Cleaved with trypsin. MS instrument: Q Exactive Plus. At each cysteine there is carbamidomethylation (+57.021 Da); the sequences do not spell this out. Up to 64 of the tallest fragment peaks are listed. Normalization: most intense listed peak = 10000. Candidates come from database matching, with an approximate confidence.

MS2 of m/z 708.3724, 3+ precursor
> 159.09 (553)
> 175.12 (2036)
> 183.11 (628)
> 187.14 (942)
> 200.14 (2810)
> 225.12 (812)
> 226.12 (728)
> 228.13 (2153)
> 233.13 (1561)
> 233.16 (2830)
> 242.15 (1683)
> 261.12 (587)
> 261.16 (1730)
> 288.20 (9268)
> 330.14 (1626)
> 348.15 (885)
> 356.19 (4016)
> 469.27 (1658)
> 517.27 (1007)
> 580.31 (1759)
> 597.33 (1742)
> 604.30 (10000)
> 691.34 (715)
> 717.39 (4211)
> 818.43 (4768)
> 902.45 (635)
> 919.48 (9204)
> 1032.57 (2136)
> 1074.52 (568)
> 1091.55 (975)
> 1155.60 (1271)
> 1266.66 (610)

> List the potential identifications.
NLQLQPYSFITTLSNDLR, probability 99%

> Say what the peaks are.
y1 175.12 | a2 200.14 | int(QP) 226.12 | b2 228.13 | int(PY-CO) 233.13 | int(FI-CO) 233.16 | int(LQ) 242.15 | int(PY) 261.12 | int(FI) 261.16 | y2 288.20 | int(PYS-H2O) 330.14 | int(PYS) 348.15 | b3 356.19 | b4 469.27 | y4 517.27 | b5-NH3 580.31 | b5 597.33 | y5 604.30 | y6 717.39 | y7 818.43 | y8-NH3 902.45 | y8 919.48 | y9 1032.57 | b9-NH3 1074.52 | b9 1091.55 | y11 1266.66

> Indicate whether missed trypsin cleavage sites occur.
The peptide contains none.

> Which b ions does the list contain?
b2, b3, b4, b5 and b9.

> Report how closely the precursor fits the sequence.
Referenced to the computed m/z of 708.3759, the error is -4.9 ppm.

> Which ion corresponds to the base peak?
Assignment for m/z 604.30: y5, i.e. the last 5 residues (SNDLR), charge 1+.